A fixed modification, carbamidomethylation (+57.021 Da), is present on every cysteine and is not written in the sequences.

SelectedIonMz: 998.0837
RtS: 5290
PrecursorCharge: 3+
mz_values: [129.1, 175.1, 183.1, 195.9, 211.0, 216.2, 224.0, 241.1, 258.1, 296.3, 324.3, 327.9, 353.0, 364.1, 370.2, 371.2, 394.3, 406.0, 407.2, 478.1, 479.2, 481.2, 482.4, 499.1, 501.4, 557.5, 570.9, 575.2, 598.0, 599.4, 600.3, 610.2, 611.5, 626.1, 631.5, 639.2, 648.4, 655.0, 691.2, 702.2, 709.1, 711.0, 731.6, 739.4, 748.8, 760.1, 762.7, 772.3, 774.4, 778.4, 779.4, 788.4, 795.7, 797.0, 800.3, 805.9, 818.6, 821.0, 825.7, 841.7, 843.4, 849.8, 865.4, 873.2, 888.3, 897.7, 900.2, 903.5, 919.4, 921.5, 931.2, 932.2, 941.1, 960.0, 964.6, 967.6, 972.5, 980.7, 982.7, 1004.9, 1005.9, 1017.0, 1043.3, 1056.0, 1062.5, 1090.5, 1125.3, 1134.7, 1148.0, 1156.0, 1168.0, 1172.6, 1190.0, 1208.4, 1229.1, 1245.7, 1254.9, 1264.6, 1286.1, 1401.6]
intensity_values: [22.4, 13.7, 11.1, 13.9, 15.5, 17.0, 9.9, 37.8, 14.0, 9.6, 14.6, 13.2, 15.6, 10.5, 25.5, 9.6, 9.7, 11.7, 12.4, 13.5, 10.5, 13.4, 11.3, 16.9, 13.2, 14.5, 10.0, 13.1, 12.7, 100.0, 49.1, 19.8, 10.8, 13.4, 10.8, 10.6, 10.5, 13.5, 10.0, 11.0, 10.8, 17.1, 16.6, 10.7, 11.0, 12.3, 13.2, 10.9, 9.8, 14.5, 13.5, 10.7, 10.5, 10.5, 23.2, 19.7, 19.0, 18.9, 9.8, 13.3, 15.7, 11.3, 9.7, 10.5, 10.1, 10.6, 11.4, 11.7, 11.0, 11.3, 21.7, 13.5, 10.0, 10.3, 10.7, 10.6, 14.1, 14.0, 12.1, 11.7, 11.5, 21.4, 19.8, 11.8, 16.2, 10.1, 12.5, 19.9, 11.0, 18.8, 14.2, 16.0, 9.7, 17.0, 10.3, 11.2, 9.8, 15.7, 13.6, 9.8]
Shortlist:
1) S(+79.97)GNEEESGNEQVNHNDEAEEDPLLTR: 80%
2) SGNEEES(+79.97)GNEQVNHNDEAEEDPLLTR: 20%
From protein: Palmitoyltransferase AKR1 (AKR1, P39010); Species: Saccharomyces cerevisiae; Neutral mass: 2991.229 Da
Assigned peaks, taking the likeliest candidate: 175.1 (y1) | 241.1 (b3-H3PO4) | 258.1 (y2-H2O) | 370.2 (b4-H3PO4) | 499.1 (b5-H3PO4) | 599.4 (y5) | 600.3 (y5 isotope) | 772.3 (b8-H3PO4) | 843.4 (y7) | 972.5 (y8) | 1004.9 (y17(2+)) | 1090.5 (y19(2+)) | 1172.6 (y10) | 1401.6 (y12)

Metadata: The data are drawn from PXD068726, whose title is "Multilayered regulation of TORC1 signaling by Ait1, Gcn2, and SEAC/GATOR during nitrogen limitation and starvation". The sample was obtained from Saccharomyces cerevisiae. enzyme=trypsin. The instrument in this experiment was Orbitrap Fusion Lumos. Low-resolution MS/MS; allow 0.5 m/z on fragment masses.